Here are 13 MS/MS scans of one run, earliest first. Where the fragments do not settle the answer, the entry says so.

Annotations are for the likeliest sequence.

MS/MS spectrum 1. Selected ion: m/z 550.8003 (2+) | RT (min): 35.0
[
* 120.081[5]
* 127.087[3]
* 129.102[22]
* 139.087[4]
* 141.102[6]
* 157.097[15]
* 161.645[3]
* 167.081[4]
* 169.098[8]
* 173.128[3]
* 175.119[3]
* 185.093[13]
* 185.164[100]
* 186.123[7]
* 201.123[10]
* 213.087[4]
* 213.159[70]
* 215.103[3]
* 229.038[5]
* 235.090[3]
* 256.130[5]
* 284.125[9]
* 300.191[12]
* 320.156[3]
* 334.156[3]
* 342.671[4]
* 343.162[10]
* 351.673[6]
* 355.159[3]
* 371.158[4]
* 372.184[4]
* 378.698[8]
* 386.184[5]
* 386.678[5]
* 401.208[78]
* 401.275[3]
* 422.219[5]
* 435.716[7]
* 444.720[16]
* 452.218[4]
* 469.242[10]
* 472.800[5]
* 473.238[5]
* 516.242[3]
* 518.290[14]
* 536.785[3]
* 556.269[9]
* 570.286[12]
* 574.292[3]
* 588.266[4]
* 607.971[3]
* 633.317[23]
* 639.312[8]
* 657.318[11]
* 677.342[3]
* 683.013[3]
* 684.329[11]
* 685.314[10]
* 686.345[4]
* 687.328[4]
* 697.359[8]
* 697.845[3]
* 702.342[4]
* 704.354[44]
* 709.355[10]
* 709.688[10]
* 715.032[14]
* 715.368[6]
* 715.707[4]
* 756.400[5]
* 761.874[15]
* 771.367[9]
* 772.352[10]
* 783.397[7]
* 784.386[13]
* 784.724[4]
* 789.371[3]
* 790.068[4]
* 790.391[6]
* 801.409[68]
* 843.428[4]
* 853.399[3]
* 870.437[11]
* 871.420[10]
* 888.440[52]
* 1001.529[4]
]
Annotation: y4 518.29; y5 633.32; y6 704.35; y7 801.41; y7^2+ 401.21; y8 888.44; y8^2+ 444.72; y9 1001.53; b2 213.16; b3 300.19; y2-17 215.10; y6-18 686.35; y6-17 687.33; y7-18 783.40; y7-17 784.39; y8-18 870.44; y8-17 871.42; y8-18^2+ 435.72; a2 185.16; PA-28 internal 141.10; SP-28 internal 157.10; SP-18 internal 167.08; PA internal 169.10; LS-28 internal 173.13; SP internal 185.09; LS internal 201.12; SPA internal 256.13; PAD internal 284.13; SPAD internal 371.16; ADK[Carbamidomethyl] internal 372.18; PADK[Carbamidomethyl] internal 469.24; ADK[Carbamidomethyl]T internal 473.24; DK[Carbamidomethyl]TN internal 516.24; PADK[Carbamidomethyl]T internal 570.29; PADK[Carbamidomethyl]TN internal 684.33
What it could be:
#1 VLSPADK[Carbamidomethyl]TNV [70%]

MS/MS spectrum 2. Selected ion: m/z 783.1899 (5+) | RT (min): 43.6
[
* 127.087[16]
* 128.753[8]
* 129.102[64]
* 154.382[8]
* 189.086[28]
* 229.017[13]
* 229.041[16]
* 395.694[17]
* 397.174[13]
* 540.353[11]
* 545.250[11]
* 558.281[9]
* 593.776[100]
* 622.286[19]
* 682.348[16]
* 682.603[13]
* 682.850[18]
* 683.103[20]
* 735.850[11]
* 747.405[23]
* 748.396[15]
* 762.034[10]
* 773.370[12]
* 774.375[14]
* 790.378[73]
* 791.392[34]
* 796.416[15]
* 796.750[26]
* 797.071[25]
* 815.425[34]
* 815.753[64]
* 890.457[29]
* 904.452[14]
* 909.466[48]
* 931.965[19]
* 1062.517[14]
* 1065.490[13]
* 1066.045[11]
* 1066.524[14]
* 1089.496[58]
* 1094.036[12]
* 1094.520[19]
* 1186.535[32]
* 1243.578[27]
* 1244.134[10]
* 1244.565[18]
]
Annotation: y2 189.09; y8 790.38; y8^2+ 395.69; y11 1089.50; y11^2+ 545.25; y12 1186.54; y12^2+ 593.78; y13 1243.58; y13^2+ 622.29; b5 540.35; b23^3+ 747.41; b24^3+ 796.42; b25^3+ 815.43; b27^3+ 890.46; b28^3+ 909.47; y8-17 773.37; PP[Oxidation]GE internal 397.17; b24^3+ M+1 796.75; b25^3+ M+1 815.75
What it could be:
#1 KIAVQP[Oxidation]GTVGPQGRRGPP[Oxidation]GAPGEM[Oxidation]GPQGPP[Oxidation]GEP[Oxidation]GFRGAP[Oxidation]G [15%]
#2 KIAVQP[Oxidation]GTVGPQGRRGPPGAP[Oxidation]GEM[Oxidation]GPQGPP[Oxidation]GEP[Oxidation]GFRGAP[Oxidation]G [15%]

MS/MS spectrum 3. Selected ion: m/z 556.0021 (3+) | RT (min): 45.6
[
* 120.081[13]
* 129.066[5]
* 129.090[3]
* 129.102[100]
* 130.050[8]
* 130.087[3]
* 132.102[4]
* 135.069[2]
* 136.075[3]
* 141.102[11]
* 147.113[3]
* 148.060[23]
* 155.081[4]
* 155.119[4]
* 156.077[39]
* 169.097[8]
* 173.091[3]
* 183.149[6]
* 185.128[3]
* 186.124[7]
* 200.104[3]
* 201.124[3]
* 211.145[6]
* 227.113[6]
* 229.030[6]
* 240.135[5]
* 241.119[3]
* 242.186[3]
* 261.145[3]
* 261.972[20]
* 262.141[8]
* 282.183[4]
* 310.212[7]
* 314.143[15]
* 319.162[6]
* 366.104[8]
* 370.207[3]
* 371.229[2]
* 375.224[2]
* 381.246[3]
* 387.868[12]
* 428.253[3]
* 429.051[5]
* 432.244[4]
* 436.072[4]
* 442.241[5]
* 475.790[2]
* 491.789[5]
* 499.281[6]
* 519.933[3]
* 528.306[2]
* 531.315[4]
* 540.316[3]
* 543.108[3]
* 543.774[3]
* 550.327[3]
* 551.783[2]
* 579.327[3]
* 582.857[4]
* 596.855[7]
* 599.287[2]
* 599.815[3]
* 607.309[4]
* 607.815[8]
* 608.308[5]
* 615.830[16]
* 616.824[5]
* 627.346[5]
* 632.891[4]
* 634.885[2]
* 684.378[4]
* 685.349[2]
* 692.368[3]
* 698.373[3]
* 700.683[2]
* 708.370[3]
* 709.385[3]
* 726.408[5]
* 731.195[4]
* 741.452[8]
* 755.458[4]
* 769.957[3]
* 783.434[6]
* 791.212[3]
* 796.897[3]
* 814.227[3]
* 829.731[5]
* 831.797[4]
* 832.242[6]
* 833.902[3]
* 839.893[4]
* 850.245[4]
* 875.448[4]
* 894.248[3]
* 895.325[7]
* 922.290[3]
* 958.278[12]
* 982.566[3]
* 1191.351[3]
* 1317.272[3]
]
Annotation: y2 262.14; y3 375.22; y7 755.46; b4 428.25; b5 499.28; b6 627.35; b7 726.41; b9 982.57; b9^2+ 491.79; b10^2+ 540.32; b11^2+ 596.86; b2-18 240.14; b2-17 241.12; b7-17 709.39; b10-18^2+ 531.32; p-17^3+ 550.33
What it could be:
#1 KEVAAQVK[Carbamidomethyl]APLVLKD [20%]
#2 KEVAAQVKAPLVLK[Carbamidomethyl]D [15%]

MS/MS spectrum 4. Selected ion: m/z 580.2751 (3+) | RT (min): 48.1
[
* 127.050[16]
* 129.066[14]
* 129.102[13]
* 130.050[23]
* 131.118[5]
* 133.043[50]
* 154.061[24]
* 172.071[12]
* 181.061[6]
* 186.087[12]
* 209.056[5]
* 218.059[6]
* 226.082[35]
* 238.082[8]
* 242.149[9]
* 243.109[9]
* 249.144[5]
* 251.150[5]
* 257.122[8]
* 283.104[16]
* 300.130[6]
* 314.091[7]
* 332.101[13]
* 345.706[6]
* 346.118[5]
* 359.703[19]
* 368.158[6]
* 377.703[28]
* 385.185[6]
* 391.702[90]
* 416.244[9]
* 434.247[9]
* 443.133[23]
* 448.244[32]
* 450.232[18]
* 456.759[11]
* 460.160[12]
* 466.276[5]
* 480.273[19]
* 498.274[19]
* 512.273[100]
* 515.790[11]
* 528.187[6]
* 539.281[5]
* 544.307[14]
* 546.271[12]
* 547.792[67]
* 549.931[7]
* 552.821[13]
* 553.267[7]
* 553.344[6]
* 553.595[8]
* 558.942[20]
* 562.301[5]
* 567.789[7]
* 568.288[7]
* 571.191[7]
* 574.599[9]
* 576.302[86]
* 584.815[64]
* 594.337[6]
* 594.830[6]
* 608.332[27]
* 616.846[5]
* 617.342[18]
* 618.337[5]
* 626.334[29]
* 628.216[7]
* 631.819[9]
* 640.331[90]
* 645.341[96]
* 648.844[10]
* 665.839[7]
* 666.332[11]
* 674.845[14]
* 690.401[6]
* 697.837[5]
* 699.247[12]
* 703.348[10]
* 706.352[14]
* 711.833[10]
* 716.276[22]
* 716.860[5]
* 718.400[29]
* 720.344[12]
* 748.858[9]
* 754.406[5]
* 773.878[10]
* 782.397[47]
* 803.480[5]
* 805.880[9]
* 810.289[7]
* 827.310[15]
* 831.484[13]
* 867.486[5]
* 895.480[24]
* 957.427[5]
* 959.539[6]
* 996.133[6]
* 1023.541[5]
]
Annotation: no ion series assigned
What it could be: none found

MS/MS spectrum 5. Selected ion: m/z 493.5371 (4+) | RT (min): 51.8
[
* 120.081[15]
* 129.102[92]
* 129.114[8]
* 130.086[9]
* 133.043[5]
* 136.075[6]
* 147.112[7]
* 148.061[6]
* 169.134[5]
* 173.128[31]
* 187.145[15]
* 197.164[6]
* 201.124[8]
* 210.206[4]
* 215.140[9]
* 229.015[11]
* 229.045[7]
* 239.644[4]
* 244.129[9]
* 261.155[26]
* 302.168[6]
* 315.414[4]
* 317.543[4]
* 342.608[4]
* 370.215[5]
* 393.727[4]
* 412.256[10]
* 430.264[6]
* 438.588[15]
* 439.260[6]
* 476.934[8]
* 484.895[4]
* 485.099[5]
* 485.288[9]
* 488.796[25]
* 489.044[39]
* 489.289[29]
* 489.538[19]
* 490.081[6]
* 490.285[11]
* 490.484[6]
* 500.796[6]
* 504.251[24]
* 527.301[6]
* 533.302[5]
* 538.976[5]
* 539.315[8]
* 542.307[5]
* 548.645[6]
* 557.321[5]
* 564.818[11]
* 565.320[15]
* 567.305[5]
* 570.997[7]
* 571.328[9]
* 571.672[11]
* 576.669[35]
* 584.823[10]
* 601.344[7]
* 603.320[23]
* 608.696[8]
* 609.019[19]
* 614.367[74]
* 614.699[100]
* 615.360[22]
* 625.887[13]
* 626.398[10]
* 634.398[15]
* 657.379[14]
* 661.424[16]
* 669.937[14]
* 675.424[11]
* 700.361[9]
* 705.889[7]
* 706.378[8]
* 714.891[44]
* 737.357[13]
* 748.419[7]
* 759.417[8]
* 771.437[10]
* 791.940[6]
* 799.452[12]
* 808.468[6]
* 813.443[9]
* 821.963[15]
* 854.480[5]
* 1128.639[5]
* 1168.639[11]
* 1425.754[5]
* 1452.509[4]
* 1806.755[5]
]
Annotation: y1 147.11; y2 261.16; y9 1128.64; y9^2+ 564.82; y11^2+ 657.38; y11^3+ 438.59; y12^2+ 714.89; y12^3+ 476.93; y13^2+ 771.44; y14^2+ 821.96; b4 430.26; b15^3+ 571.00; b16^3+ 609.02; y1-18 129.10; y1-17 130.09; y2-17 244.13; y12-18^2+ 705.89; y12-17^2+ 706.38; y14-17^2+ 813.44; b4-18 412.26; p-17^4+ 489.29; SLT internal 302.17; immonium R 129.11; p-17^4+ M+1 489.54; y9^2+ M+1 565.32; b15^3+ M+1 571.33
What it could be:
#1 KSLTIN[Deamidated]GKEQLLRLDNK [90%]
Matched intensity: 34%
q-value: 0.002
From protein: Isoform B of DnaJ homolog subfamily B member 6 (DNAJB6, O75190-2)
Protein positions: 225-241
Species: Homo sapiens

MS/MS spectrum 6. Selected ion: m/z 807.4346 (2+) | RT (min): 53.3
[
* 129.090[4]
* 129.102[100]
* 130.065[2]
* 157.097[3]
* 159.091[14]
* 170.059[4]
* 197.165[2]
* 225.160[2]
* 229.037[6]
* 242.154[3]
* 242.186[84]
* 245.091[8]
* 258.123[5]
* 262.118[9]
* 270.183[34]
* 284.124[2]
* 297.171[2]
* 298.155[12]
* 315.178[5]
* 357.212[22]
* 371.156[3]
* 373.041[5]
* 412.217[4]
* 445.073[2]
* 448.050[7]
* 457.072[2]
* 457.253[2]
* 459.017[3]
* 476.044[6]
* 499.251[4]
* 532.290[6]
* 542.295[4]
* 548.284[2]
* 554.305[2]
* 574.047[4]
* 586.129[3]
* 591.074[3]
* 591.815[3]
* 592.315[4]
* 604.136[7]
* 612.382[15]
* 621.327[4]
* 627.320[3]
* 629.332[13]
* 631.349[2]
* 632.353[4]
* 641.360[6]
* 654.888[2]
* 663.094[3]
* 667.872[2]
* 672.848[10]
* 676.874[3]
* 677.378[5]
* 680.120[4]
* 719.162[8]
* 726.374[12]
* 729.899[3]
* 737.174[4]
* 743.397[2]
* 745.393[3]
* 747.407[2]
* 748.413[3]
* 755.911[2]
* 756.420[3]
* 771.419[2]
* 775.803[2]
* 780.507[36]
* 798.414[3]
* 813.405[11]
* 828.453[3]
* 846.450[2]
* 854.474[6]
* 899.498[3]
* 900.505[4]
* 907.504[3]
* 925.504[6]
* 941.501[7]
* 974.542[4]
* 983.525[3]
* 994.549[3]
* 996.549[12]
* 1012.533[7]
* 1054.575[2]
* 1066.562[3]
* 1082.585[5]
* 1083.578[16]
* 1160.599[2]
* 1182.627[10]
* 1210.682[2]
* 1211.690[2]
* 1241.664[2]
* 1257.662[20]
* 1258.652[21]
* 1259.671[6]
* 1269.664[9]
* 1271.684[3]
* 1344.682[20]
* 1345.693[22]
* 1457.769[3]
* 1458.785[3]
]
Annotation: y2 262.12; y5 532.29; y6 631.35; y7 745.39; y8 846.45; y9 974.54; y11 1160.60; y12 1257.66; y12^2+ 629.33; y13 1344.68; y13^2+ 672.85; y14 1457.77; b1 157.10; b2 270.18; b3 357.21; b9 983.53; b10 1082.59; b11 1210.68; b12^2+ 641.36; b13^2+ 676.87; b12-18^2+ 632.35; b13-18^2+ 667.87; a1 129.10; a2 242.19; AW internal 258.12; PAD internal 284.12; SPAD internal 371.16; PADK internal 412.22; KAAW internal 457.25; immonium W 159.09; b13^2+ M+1 677.38; b11 M+1 1211.69; y13 M+1 1345.69
What it could be:
#1 [Carbamidomethyl]-VLSPADKTNVKAAWG [90%]
Matched intensity: 54%
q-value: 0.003
From protein: Hemoglobin subunit alpha (HBA1, P69905)
Protein positions: 2-16
Species: Homo sapiens

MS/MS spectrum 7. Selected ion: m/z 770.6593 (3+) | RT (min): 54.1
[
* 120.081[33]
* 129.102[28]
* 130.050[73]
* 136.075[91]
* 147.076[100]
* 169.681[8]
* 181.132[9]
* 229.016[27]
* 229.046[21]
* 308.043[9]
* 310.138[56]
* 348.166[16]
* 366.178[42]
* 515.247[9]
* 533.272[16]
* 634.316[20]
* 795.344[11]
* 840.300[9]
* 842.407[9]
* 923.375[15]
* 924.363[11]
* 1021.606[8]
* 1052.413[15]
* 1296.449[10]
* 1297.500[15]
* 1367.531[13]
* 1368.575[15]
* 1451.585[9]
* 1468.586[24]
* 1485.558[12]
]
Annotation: y1 147.08; y2 310.14; y7 842.41; y16^2+ 924.36; b3 366.18; b8 923.38; b9 1052.41; b12 1367.53; b13 1468.59; y1-17 130.05; b3-18 348.17; immonium F 120.08; immonium Y 136.08
What it could be:
#1 EVHPSDEEEEDATKAEGFYQ [90%]
Matched intensity: 68%
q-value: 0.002
From protein: Microtubule-associated protein 1A (MAP1A, P78559)
Protein positions: 663-682
Species: Homo sapiens

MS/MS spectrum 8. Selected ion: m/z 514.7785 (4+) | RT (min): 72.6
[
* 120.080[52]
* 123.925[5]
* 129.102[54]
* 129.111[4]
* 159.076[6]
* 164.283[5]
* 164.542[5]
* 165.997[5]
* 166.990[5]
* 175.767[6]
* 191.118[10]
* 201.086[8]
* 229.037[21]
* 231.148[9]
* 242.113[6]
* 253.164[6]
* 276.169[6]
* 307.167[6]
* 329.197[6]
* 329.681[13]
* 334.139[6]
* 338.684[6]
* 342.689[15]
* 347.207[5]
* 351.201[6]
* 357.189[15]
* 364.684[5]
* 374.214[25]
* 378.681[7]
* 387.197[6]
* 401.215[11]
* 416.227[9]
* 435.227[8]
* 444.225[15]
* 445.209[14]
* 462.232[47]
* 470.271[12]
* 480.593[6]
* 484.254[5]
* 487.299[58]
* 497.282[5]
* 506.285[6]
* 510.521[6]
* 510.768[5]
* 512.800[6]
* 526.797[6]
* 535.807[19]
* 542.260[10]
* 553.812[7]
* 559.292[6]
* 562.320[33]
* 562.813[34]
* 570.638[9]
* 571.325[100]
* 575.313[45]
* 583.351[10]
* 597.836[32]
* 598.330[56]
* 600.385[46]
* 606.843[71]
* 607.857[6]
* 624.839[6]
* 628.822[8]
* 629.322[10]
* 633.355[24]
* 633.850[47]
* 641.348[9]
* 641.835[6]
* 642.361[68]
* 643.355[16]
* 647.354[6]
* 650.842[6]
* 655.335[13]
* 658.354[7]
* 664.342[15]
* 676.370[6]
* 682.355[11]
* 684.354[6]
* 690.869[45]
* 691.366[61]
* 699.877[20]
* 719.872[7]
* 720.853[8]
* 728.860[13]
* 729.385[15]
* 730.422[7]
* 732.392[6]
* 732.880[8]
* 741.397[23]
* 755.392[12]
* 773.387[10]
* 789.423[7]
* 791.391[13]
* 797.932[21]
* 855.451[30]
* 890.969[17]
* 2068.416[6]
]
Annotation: y3 374.21; y4 487.30; y5 600.39; y9^2+ 535.81; y10^2+ 571.33; y11^2+ 606.84; y12^2+ 642.36; y13^2+ 690.87; y14^2+ 741.40; y15^2+ 797.93; y16^2+ 855.45; y16^3+ 570.64; y17^2+ 890.97; b2 276.17; b3 347.21; b4 462.23; b5 575.31; b6 676.37; b6^2+ 338.68; b7 773.39; b7^2+ 387.20; b12^2+ 628.82; b13^2+ 664.34; b14^2+ 728.86; y2-17 201.09; y3-17 357.19; y4-17 470.27; y5-17 583.35; y9-18^2+ 526.80; y10-18^2+ 562.32; y10-17^2+ 562.81; y11-18^2+ 597.84; y11-17^2+ 598.33; y12-18^2+ 633.36; y12-17^2+ 633.85; y13-17^2+ 682.36; y14-18^2+ 732.39; y14-17^2+ 732.88; y15-17^2+ 789.42; b3-18 329.20; b4-18 444.23; b4-17 445.21; b6-18 658.35; b6-18^2+ 329.68; b7-17^2+ 378.68; b13-18^2+ 655.34; p-17^4+ 510.52; FAD internal 334.14; immonium F 120.08; p-17^4+ M+1 510.77; b12^2+ M+1 629.32; y13^2+ M+1 691.37
What it could be:
#1 KFADLTD[Dehydrated]AAARNAELLRQA [70%]
#2 KFADLT[Dehydrated]DAAARNAELLRQA [10%]

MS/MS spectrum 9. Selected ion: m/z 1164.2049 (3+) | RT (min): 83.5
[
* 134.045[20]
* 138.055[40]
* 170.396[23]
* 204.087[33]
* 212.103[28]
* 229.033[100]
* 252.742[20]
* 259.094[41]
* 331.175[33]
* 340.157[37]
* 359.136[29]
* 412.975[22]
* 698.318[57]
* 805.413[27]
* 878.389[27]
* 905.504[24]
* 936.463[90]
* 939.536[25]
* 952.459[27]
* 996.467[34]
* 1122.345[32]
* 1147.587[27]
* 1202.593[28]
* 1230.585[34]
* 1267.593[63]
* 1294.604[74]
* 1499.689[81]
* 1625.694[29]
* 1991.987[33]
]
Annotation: no ion series assigned
What it could be: unassigned

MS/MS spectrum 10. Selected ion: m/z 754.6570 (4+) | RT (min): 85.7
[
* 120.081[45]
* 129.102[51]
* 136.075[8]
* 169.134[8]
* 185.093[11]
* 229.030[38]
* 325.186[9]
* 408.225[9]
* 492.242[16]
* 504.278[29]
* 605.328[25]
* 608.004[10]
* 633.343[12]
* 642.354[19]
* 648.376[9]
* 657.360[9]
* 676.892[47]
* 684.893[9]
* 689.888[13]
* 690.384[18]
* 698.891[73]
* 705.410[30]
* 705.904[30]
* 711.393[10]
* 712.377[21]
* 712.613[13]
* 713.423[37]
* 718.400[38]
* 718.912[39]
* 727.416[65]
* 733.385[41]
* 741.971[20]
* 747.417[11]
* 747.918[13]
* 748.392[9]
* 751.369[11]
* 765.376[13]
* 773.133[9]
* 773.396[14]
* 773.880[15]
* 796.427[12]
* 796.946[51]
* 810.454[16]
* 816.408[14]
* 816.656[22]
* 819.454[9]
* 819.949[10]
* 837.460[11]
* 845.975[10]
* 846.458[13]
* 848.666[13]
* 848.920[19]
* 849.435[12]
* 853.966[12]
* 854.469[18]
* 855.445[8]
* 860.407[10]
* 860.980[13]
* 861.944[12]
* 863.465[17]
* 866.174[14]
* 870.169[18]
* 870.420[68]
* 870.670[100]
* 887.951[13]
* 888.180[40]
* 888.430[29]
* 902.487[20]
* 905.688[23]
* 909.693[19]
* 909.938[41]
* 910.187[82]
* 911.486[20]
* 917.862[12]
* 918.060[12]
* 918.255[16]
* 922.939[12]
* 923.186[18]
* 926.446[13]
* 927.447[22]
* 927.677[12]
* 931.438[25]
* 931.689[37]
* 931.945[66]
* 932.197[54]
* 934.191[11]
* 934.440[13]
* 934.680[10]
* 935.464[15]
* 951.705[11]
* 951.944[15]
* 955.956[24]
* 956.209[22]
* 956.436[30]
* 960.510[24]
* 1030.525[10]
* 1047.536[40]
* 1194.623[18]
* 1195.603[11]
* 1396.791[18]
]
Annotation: y4 492.24; y5 605.33; y6 733.39; y7 846.46; y8 960.51; y9 1047.54; y10 1194.62; y12^2+ 712.38; b11^2+ 642.35; b12 1396.79; b12^2+ 698.89; b13^2+ 747.42; b14^2+ 796.95; b15^2+ 860.98; b16^3+ 608.00; y9-17 1030.53; b3-18^2+ 169.13; b11-18^2+ 633.34; b12-18^2+ 689.89; b12-17^2+ 690.38; b16-18^2+ 902.49; PVQ internal 325.19; immonium F 120.08; b13^2+ M+1 747.92
What it could be:
#1 KLLEGEENRITIPVQTFSNLQIRETS [90%]
Matched intensity: 24%
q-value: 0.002
From protein: Glial fibrillary acidic protein (GFAP, P14136)
Protein positions: 368-393
Species: Homo sapiens

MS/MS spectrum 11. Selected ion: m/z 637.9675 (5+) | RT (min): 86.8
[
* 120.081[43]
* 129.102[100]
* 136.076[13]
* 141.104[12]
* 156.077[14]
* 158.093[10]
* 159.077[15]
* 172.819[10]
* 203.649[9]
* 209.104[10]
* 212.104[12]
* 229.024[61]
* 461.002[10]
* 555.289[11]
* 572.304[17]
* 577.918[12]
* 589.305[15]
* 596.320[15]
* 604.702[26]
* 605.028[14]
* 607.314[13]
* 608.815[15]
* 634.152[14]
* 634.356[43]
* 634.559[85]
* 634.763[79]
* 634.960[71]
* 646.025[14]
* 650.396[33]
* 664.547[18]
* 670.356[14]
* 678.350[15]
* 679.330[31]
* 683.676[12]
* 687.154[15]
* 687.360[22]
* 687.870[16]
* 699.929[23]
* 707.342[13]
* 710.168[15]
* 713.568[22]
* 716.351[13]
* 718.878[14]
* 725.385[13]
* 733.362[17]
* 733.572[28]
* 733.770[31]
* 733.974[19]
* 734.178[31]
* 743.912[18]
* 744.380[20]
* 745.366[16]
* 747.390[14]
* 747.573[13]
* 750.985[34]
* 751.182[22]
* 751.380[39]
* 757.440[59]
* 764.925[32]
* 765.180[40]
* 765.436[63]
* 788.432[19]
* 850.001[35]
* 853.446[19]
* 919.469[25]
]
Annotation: y11^2+ 650.40; y12^2+ 699.93; y13^2+ 757.44; y15^2+ 850.00; y16^3+ 604.70; b12^2+ 687.36; b13^2+ 743.91; b16^3+ 596.32; y1-17 158.09; b6-18 725.39; b12-18^2+ 678.35; p-18^5+ 634.15; p-17^5+ 634.36; immonium F 120.08; p-17^5+ M+1 634.56; p-17^5+ M+2 634.76; p-17^5+ M+3 634.96
What it could be:
#1 KGQIC[Carbamidomethyl]RVTTVTEIGKDVIGLRISPLQFR isolated at M+1 [60%]

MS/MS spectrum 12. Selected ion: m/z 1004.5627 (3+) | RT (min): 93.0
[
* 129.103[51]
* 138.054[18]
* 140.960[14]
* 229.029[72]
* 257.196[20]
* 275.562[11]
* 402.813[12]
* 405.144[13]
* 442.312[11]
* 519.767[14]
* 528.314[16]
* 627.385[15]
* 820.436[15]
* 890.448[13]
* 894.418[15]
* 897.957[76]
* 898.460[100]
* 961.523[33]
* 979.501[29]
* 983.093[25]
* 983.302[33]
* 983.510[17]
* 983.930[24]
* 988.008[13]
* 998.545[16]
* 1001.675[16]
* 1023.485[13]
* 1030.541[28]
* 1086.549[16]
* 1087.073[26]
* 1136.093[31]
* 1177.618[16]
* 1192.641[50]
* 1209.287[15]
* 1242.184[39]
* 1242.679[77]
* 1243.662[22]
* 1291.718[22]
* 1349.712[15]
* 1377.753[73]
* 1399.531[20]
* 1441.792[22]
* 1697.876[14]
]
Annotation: y18^2+ 979.50; y21^2+ 1136.09; y22^2+ 1192.64; y23^2+ 1242.18; y24^2+ 1291.72; y26^2+ 1377.75; y27^2+ 1441.79; y27^3+ 961.52; b2 257.20; b2^2+ 129.10; b5 528.31; b6 627.39; y11-18 1242.68; y11-17 1243.66; y16-17 1697.88; p-17^3+ 998.55
What it could be:
#1 KKGDVVIVLTGWRPGSGFTNTMRVVPVP isolated at M+1 [90%]
Matched intensity: 44%
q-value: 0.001
From protein: Pyruvate kinase PKM (PKM, P14618)
Protein positions: 504-531
Species: Homo sapiens

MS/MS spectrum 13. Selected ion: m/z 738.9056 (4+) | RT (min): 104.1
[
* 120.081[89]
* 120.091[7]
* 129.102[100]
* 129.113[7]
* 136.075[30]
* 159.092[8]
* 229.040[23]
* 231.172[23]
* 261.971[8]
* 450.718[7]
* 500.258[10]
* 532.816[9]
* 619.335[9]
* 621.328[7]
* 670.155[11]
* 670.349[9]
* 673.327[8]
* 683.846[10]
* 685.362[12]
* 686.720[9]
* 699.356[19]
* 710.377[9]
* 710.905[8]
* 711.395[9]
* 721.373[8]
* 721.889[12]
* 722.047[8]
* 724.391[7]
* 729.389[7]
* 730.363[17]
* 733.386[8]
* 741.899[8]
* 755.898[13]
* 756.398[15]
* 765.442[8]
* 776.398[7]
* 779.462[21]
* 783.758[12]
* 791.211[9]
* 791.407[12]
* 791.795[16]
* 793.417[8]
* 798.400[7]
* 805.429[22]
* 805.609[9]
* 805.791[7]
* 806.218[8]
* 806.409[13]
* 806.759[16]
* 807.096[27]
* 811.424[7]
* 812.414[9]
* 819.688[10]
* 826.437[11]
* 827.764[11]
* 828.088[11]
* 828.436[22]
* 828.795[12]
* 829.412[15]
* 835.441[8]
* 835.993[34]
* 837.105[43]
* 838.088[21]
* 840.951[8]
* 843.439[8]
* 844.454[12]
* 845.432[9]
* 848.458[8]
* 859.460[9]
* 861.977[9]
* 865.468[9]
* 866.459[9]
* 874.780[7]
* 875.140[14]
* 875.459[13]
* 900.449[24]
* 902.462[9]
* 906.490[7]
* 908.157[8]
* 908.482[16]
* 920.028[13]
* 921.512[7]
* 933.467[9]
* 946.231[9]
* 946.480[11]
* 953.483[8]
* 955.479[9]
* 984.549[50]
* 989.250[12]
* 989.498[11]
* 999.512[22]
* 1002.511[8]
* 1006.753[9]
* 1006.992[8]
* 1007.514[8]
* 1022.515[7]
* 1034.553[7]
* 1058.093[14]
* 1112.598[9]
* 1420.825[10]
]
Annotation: y2 231.17; b6 673.33; b8 829.41; b9 900.45; b9^2+ 450.72; b10 999.51; b10^2+ 500.26; b11 1112.60; b14^2+ 711.40; b21^3+ 783.76; b22^3+ 837.11; b23^3+ 874.78; immonium R 129.11; immonium Y 136.08
What it could be:
#1 KEQTADGVAVIPVLQRTLHYEC[Carbamidomethyl]IVLV isolated at M+1 [90%]
Matched intensity: 16%
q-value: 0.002
From protein: ADP-sugar pyrophosphatase (NUDT5, Q9UKK9)
Protein positions: 55-80
Species: Homo sapiens

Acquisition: This one is from Homo sapiens. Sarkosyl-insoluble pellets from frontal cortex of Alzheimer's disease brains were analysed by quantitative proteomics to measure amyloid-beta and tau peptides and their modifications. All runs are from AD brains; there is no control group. Experimental condition: material: frontal cortex; clinical group: Alzheimer's disease. Proteolysis: Lys-N. For these measurements the instrument was Orbitrap Eclipse and fragmentation was done by HCD.